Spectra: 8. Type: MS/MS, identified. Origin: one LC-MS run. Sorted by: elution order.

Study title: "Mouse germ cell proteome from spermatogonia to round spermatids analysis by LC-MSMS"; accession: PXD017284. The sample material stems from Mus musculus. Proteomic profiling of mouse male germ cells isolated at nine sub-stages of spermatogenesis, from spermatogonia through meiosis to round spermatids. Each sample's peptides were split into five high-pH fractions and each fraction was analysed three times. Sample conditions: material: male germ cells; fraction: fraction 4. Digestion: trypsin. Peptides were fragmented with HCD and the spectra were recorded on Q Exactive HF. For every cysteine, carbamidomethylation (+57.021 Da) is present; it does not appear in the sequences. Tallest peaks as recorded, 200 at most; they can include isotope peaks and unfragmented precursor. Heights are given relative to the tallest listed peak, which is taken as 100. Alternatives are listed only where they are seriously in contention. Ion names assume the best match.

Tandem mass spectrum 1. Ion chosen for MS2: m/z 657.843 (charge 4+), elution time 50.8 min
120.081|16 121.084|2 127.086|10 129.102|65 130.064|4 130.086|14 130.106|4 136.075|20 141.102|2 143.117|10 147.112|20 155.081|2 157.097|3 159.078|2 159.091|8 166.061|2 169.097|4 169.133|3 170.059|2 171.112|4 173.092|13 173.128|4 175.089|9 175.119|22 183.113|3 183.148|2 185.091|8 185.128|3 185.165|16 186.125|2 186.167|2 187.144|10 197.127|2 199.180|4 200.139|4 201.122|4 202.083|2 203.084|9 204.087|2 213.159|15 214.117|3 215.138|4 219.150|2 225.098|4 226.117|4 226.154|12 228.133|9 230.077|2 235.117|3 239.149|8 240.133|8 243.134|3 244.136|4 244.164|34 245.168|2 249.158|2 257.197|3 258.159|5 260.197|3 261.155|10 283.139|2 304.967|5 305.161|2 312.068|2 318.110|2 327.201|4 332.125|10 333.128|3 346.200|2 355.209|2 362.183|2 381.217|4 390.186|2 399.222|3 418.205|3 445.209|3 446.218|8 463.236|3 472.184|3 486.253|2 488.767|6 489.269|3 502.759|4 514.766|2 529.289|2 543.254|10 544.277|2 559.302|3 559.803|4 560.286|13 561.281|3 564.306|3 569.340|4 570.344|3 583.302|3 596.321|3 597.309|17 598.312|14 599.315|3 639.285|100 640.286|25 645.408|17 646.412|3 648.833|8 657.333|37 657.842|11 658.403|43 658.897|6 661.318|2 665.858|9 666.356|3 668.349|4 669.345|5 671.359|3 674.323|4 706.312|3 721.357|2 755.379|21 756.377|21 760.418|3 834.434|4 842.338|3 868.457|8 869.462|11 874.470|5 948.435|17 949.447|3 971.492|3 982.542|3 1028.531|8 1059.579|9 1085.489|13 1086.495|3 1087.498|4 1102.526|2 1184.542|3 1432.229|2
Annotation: y1-H2O 129.102, y1-NH3 130.086, y1-H2O 13C 130.106, Imm-Y 136.075, y1 147.112, b3++ 157.097, b2 226.154, y2 244.164, y2 13C 245.168, internal-IVN 327.201, internal-DGII 399.222, b9++ 446.218, b10++ 502.759, y9++ 543.254, b11++ 559.302, b11++ 13C 559.803, b6-H2O 564.306, b13++ 665.858, b13++ 13C 666.356, y8 948.435, y9 1085.489, y9 13C 1086.495, y9 13C2 1087.498
Proposed sequence: KPSPATHDGIIVNIVHSTSEYHPK selected as M+1
Posterior probability: 0.90

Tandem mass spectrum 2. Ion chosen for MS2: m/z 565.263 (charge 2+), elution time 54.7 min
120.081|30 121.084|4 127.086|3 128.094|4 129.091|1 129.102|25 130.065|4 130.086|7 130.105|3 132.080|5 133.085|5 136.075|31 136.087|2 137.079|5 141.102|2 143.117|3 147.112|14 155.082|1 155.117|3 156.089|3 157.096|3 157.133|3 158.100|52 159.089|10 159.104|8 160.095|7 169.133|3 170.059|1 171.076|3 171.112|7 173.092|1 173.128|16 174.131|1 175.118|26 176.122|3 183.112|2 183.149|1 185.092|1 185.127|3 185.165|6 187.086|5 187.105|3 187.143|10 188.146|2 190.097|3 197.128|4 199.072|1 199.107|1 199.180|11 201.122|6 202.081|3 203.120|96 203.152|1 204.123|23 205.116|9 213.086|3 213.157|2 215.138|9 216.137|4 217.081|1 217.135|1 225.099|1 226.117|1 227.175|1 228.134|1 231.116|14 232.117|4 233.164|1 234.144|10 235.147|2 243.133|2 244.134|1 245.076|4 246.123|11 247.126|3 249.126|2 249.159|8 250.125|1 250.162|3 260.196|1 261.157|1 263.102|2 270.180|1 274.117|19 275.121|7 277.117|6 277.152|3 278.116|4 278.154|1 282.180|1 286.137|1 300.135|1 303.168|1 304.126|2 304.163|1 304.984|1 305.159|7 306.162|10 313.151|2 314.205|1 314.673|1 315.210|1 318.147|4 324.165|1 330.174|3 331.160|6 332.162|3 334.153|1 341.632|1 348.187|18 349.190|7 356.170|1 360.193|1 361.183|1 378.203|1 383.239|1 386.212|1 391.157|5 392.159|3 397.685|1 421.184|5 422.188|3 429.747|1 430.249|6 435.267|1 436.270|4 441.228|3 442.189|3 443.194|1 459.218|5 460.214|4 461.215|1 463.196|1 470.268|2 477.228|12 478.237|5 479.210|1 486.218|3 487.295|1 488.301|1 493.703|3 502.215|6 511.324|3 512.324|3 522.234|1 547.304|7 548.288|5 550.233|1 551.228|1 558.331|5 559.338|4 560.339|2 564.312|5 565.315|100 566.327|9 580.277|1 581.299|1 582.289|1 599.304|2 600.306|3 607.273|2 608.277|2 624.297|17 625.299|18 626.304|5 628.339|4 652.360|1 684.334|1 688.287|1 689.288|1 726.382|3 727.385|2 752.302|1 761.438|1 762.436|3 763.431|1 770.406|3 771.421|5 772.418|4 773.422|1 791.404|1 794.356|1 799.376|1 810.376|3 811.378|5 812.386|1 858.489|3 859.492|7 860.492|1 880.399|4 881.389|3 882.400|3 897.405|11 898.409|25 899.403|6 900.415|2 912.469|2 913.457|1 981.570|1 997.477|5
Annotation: Imm-F 120.081, Imm-F 13C 121.084, y1-H2O 129.102, y1-NH3 130.086, y1-H2O 13C 130.105, y1 147.112, Imm-W 159.089, a2 203.120, a2 13C 204.123, y2-H2O 216.137, b2 231.116, b2 13C 232.117, y2 234.144, y2 13C 235.147, b3-H2O 300.135, b3 318.147, y3-H2O 330.174, y3-NH3 331.160, y3-NH3 13C 332.162, y3 348.187, y3 13C 349.190, internal-FEN 391.157, internal-SWF 421.184, y4-H2O 459.218, internal-WFE 463.196, y4 477.228, b4-H2O 486.218, y5-NH3 607.273, y5-NH3 13C 608.277, y5 624.297, y5 13C 625.299, y5 13C2 626.304, y6 810.376, y6 13C 811.378, y6 13C2 812.386, y7 897.405, y7 13C 898.409
Proposed sequence: MVSWFENSK selected as M+2
Posterior probability: 0.99

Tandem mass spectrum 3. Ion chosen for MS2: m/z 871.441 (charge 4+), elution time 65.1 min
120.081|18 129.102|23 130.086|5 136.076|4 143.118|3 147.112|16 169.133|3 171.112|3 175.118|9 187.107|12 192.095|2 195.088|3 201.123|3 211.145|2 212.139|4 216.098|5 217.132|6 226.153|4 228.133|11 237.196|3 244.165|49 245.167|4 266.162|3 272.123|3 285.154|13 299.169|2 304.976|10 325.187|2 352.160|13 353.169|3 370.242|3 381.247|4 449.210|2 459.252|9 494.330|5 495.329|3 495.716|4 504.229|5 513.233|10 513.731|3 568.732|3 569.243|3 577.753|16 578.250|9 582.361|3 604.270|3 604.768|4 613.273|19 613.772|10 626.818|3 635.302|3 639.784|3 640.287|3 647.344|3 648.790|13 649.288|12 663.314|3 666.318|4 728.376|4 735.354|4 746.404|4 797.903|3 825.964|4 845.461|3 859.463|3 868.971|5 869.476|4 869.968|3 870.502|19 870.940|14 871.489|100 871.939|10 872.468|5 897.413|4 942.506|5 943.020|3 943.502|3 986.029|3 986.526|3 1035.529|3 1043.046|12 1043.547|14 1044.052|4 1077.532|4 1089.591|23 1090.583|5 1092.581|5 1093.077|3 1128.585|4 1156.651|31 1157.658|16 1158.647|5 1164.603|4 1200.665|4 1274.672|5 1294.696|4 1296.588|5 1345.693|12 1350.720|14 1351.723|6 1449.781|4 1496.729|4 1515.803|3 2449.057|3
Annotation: Imm-F 120.081, y1-H2O 129.102, y1-NH3 130.086, internal-AV-CO 143.118, y1 147.112, internal-AV 171.112, a2 187.107, internal-GH 195.088, internal-SL 201.123, internal-SQ 216.098, y2-H2O 226.153, y2 244.165, y2 13C 245.167, internal-HK 266.162, internal-EAA 272.123, internal-AVN 285.154, b3 352.160, b9++ 449.210, y4 459.252, b10-H2O++ 504.229, b10++ 513.233, b10++ 13C 513.731, b11-NH3++ 569.243, b11++ 577.753, b11++ 13C 578.250, b12-H2O++ 604.270, b12-NH3++ 604.768, b12++ 613.273, b12++ 13C 613.772, b13-H2O++ 639.784, b13-H2O++ 13C 640.287, b13++ 648.790, b13++ 13C 649.288, b6 666.318, y17++ 868.971, y17++ 13C 869.476, b9 897.413, y18++ 942.506, y19++ 986.029, y19++ 13C 986.526, y20++ 1043.046, y20++ 13C 1043.547, y20++ 13C2 1044.052, y21++ 1092.581, y21++ 13C 1093.077, y11 1156.651, y11 13C 1157.658, b13 1296.588, y13 1350.720, y13 13C 1351.723, y14 1449.781
Proposed sequence: DVHKGESGSQEAAVNSFSSLVGHPVTSTVISQPK selected as M+3
Posterior probability: 0.99

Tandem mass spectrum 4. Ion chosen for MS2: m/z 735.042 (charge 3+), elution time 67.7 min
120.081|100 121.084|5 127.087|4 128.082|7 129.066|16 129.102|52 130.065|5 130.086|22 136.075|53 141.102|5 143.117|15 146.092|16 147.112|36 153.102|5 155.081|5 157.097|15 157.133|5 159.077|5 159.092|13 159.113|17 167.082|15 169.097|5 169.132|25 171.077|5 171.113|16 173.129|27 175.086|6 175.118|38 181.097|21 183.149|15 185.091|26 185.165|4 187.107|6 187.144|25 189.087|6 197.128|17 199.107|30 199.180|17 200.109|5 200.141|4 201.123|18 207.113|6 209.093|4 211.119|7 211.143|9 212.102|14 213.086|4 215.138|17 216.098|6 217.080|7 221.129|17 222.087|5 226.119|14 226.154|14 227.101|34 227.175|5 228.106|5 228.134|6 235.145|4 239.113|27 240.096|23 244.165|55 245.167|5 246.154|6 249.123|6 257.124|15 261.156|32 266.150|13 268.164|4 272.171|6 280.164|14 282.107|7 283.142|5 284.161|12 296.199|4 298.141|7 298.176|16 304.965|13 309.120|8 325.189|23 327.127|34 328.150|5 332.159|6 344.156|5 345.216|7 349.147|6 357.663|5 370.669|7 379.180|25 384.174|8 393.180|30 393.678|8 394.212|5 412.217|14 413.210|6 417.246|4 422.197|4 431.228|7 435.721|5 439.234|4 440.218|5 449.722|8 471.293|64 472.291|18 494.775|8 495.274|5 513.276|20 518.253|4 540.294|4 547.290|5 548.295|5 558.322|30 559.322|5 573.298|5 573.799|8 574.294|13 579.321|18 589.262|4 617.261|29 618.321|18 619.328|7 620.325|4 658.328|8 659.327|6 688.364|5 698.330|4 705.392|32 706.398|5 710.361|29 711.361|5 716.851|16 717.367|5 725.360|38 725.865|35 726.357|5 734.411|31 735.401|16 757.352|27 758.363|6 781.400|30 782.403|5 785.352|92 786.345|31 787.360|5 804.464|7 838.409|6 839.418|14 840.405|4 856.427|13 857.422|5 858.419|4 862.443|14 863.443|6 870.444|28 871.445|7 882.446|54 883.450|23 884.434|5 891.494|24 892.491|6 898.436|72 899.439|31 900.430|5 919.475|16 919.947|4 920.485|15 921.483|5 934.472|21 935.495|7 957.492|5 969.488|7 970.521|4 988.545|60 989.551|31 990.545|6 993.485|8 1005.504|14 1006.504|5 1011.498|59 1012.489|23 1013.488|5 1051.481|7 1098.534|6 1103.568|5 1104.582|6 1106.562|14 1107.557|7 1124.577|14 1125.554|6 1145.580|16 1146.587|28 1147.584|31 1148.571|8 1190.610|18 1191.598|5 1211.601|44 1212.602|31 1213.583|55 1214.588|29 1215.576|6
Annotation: Imm-F 120.081, Imm-F 13C 121.084, y1-H2O 129.102, y1-NH3 130.086, y1 147.112, y2 261.156, internal-PSV-H2O 266.150, internal-SPL-H2O 280.164, internal-NPA 283.142, internal-PSV 284.161, internal-SPL 298.176, internal-PLN 325.189, internal-FSP 332.159, b7-NH3++ 349.147, b7++ 357.663, b8-H2O++ 384.174, b8++ 393.180, b8++ 13C 393.678, internal-SPLN 412.217, internal-PSVF 431.228, b9++ 449.722, y4 471.293, y9++ 494.775, y9++ 13C 495.274, y5 558.322, y5 13C 559.322, b6 617.261, y6-NH3 688.364, y6 705.392, y6 13C 706.398, b8 785.352, y7 804.464, a9 870.444, a9 13C 871.445, y8 891.494, y8 13C 892.491, b9 898.436, b9 13C 899.439, y9 988.545, y9 13C 989.551, y9 13C2 990.545, y10 1103.568, y11 1190.610, b12 1213.583, b12 13C 1214.588
Proposed sequence: SGSDRNPAILSDPSVFSPLNK selected as M+2
Posterior probability: 0.99

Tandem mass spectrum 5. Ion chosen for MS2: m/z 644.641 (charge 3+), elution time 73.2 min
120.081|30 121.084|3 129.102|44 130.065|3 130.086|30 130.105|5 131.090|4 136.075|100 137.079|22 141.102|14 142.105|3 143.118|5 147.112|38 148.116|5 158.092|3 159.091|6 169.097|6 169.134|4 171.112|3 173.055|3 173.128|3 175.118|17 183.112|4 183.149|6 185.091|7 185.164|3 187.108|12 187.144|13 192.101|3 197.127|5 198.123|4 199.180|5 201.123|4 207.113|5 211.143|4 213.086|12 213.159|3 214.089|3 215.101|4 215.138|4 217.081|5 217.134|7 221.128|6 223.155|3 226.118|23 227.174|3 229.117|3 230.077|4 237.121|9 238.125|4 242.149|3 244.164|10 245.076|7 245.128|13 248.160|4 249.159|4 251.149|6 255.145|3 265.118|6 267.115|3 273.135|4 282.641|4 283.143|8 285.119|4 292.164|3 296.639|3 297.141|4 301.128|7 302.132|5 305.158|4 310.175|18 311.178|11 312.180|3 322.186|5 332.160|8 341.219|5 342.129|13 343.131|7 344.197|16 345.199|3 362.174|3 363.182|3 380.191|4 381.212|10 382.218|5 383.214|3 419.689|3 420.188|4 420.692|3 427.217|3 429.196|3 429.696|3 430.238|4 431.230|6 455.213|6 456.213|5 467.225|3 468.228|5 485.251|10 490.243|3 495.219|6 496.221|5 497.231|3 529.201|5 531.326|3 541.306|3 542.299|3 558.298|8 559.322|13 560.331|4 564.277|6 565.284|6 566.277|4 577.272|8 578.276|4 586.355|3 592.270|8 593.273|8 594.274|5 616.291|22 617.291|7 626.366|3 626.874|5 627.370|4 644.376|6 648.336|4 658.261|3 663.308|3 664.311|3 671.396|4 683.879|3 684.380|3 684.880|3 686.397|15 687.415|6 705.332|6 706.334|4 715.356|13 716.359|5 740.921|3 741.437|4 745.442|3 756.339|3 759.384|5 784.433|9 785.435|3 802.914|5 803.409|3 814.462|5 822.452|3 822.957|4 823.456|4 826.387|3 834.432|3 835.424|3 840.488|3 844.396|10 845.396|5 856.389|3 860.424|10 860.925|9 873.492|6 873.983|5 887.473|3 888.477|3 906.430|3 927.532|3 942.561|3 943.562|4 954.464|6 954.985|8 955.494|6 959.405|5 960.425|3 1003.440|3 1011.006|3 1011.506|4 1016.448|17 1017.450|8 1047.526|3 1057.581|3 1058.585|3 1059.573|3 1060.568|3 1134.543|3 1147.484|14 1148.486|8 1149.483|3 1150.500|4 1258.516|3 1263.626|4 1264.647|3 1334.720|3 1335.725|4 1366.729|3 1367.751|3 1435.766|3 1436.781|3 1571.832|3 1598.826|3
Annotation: Imm-F 120.081, Imm-F 13C 121.084, Imm-Y 136.075, Imm-Y 13C 137.079, y1-NH3 158.092, y1 175.118, b2-H2O 198.123, y2-NH3 305.158, y2 322.186, internal-SPF 332.160, internal-PFV 344.197, internal-PFV 13C 345.199, internal-SPFV 431.230, y3-NH3 468.228, y3 485.251, a5 531.326, b5-H2O 541.306, b5-NH3 542.299, b5 559.322, y4 616.291, y4 13C 617.291, y5 715.356, y5 13C 716.359, b7 784.433, b7 13C 785.435, y6-H2O 826.387, y6 844.396, y6 13C 845.396, y8 1016.448, y8 13C 1017.450, y9 1147.484, y9 13C 1148.486, y9 13C2 1149.483, y10-NH3 1258.516
Proposed sequence: KSPFVPQMGDEVMYFR selected as M+1
Posterior probability: 0.99

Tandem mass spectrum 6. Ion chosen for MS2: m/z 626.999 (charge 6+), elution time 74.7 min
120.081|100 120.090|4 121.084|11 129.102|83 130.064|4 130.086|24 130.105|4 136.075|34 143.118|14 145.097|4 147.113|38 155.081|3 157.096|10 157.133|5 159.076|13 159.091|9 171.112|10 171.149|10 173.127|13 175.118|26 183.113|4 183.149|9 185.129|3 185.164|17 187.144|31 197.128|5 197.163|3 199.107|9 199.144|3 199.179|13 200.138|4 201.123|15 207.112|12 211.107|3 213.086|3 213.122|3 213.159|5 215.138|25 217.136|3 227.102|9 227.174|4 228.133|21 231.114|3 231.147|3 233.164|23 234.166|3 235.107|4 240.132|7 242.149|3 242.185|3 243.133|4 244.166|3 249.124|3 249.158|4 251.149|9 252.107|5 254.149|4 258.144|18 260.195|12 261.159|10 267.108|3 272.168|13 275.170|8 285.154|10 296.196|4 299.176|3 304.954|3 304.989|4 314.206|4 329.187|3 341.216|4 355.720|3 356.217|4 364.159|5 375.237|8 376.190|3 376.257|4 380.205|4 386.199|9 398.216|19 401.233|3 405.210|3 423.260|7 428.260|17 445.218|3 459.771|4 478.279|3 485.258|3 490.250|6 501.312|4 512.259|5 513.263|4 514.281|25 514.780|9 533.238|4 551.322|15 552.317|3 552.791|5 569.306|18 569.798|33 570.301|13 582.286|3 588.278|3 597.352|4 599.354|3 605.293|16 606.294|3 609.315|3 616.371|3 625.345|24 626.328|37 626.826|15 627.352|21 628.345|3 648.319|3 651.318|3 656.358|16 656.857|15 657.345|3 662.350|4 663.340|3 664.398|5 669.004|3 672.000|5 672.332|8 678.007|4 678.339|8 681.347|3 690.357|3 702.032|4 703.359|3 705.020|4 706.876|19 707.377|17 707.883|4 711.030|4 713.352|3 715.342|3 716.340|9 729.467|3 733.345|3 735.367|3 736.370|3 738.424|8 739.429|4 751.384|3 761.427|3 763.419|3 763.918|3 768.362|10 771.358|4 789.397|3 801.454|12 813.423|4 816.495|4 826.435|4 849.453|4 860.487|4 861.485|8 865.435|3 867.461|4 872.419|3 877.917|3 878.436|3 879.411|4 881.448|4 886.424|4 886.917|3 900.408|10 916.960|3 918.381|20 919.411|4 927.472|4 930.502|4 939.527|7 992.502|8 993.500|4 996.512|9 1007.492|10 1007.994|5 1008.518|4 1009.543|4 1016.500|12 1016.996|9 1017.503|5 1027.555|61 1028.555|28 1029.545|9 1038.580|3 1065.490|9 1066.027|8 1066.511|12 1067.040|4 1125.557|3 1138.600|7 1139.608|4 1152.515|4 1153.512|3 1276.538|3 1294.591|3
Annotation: Imm-F 120.081, Imm-F 13C 121.084, y1-H2O 129.102, y1-NH3 130.086, y1-H2O 13C 130.105, Imm-Y 136.075, internal-AV-CO 143.118, y1 147.113, internal-GV 157.096, internal-TG 159.076, internal-AV 171.112, internal-VV-CO 171.149, internal-VI-CO 185.164, internal-IT-CO 187.144, internal-IT-H2O 197.128, internal-PE-CO 199.107, internal-VV 199.144, internal-LI-CO 199.179, internal-NL-CO 200.138, internal-SF-CO 207.112, internal-VI 213.159, internal-IT 215.138, internal-PE 227.102, internal-LI 227.174, internal-NL 228.133, a2 233.164, a2 13C 234.166, internal-SF 235.107, internal-EK-H2O 240.132, internal-IQ 242.149, y2-H2O 242.185, internal-IE 243.133, internal-FT 249.124, internal-LH 251.149, internal-HN 252.107, internal-EK 258.144, y2 260.195, b2 261.159, internal-EH 267.108, internal-GVQ 285.154, internal-VIT-H2O 296.196, internal-VIT 314.206, internal-NLI 341.216, internal-LIE 356.217, internal-PEH 364.159, b3-H2O 380.205, internal-TGVQ 386.199, b3 398.216, y6++ 401.233, internal-IQY 405.210, y3 423.260, internal-LIEE 485.258, b8-NH3++ 490.250, b4 512.259, b4 13C 513.263, y8++ 514.281, y8++ 13C 514.780, y4 551.322, y9-H2O++ 569.306, y9-NH3++ 569.798, y9-NH3++ 13C 570.301, a5 597.352, b5 625.345, y11++ 656.358, y11++ 13C 656.857, y5 664.398, b17+++ 678.007, b17+++ 13C 678.339, y12++ 706.876, y12++ 13C 707.377, y12++ 13C2 707.883, b18+++ 711.030, b6 738.424, b6 13C 739.429, y13++ 763.419, y13++ 13C 763.918, internal-PEHIQY 768.362, y6 801.454, b13++ 813.423, b7-H2O 849.453, b7 867.461, y7 930.502, y17-H2O++ 939.527, b8 996.512, b17-H2O++ 1007.492, b17-H2O++ 13C 1007.994, y8-H2O 1009.543, b17++ 1016.500, b17++ 13C 1016.996, b17++ 13C2 1017.503, y8 1027.555, y8 13C 1028.555, b18++ 1066.027, b9 1125.557, y9-NH3 1138.600, y9-NH3 13C 1139.608
Proposed sequence: FLHNLIEEEKEKDSFTAVVITGVQPEHIQYLK selected as M+2
Posterior probability: 0.99

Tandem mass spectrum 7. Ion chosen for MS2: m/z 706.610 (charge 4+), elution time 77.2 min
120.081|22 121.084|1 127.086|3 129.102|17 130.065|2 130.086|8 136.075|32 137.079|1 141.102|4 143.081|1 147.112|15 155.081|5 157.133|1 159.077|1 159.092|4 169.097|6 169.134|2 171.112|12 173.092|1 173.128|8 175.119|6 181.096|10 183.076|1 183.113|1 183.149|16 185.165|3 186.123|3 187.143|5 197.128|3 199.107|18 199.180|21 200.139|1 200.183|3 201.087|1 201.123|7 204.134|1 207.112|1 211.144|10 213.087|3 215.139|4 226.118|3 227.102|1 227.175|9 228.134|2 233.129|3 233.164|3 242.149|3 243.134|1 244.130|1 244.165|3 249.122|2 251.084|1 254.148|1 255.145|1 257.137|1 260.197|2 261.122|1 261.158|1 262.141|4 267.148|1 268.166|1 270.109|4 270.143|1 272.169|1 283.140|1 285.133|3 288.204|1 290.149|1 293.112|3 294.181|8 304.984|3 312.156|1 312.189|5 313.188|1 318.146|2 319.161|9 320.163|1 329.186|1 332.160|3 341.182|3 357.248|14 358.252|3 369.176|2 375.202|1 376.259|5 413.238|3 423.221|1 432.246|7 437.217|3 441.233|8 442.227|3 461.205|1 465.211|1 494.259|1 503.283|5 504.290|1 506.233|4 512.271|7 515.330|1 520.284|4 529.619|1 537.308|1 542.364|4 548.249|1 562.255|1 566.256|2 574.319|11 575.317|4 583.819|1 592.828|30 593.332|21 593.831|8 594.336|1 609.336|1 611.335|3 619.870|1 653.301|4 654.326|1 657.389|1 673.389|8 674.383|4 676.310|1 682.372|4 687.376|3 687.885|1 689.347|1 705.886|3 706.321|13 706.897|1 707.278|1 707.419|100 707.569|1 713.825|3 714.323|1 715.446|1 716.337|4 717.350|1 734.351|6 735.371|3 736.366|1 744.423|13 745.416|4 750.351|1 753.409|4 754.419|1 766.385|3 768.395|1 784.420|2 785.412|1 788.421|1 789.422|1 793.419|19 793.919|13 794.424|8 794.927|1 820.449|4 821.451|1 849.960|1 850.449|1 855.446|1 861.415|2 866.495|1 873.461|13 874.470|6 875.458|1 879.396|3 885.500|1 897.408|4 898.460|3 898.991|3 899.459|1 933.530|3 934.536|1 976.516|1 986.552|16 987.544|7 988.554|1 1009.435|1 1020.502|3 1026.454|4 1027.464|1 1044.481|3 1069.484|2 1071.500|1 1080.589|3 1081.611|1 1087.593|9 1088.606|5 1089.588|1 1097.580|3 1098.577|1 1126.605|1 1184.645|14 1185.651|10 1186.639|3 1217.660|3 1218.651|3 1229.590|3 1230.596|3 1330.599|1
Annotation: Imm-F 120.081, Imm-F 13C 121.084, a2 127.086, y1-H2O 129.102, y1-NH3 130.086, Imm-Y 136.075, Imm-Y 13C 137.079, y1 147.112, b2 155.081, y2 260.197, internal-PDG 270.109, internal-TPA 270.143, a3 290.149, b3 318.146, internal-PAY 332.160, y3 357.248, y3 13C 358.252, internal-PDGV 369.176, internal-PLPD 423.221, a4 437.217, internal-PAYE 461.205, b4 465.211, internal-PDGVH 506.233, y5 542.364, b5-H2O 548.249, b5 566.256, y10++ 609.336, internal-PDGVHF 653.301, y6 657.389, y12++ 687.376, b7-H2O 716.337, b7 734.351, y14-H2O++ 784.420, y14++ 793.419, y14++ 13C 793.919, y14++ 13C2 794.424, y14++ 13C3 794.927, y7 820.449, y7 13C 821.451, y15++ 849.960, b8-H2O 879.396, b8 897.408, y8 933.530, y8 13C 934.536, b9 1026.454, b9 13C 1027.464, y9 1080.589, y10 1217.660
Proposed sequence: GPYFTPAYEPLPDGVHFLYDGKPLK selected as M+2
Posterior probability: 0.99

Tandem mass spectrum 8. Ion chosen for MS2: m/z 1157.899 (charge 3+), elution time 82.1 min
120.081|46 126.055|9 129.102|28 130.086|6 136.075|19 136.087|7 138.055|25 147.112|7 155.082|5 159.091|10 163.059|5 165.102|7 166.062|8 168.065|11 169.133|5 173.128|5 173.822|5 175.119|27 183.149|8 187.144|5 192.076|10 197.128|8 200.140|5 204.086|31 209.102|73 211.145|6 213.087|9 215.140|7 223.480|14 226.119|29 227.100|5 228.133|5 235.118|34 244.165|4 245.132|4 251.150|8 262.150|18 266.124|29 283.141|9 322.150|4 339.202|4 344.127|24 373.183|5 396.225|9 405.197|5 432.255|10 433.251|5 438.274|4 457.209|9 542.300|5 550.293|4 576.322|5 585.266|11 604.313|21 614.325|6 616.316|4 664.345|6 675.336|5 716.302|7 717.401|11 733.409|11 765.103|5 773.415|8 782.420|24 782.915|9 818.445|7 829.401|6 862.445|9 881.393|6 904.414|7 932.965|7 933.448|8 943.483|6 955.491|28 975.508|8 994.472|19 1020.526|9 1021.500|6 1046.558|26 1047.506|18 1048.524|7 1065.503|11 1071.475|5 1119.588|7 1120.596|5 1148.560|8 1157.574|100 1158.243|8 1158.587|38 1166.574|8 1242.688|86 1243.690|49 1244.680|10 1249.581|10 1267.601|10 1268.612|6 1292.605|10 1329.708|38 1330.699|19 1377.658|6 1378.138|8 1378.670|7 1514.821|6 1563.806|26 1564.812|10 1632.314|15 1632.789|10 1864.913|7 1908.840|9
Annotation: y1 175.119, b2 209.102, y2 262.150, b3 266.124, internal-GPQ 283.141, internal-PHS 322.150, internal-PQL 339.202, internal-GPQL 396.225, y4 432.255, a6 576.322, b6 604.313, b7 717.401, y7 733.409, y15-H2O++ 773.415, y15++ 782.420, y15++ 13C 782.915, b8 818.445, y8 862.445, b18-NH3++ 881.393, y18++ 932.965, y9 975.508, b20-NH3++ 994.472, b10 1020.526, y10 1046.558, b21++ 1071.475, b11 1119.588, b11 13C 1120.596, precursor+++ 1157.574, y12 1242.688, y12 13C 1243.690, y13 1329.708, y27++ 1377.658, y15 1563.806, y15 13C 1564.812, y18 1864.913
Proposed sequence: AHGPQLLTAMVSGLDDGDEPHSPVALEAMVGLSR selected as M+1
Posterior probability: 0.99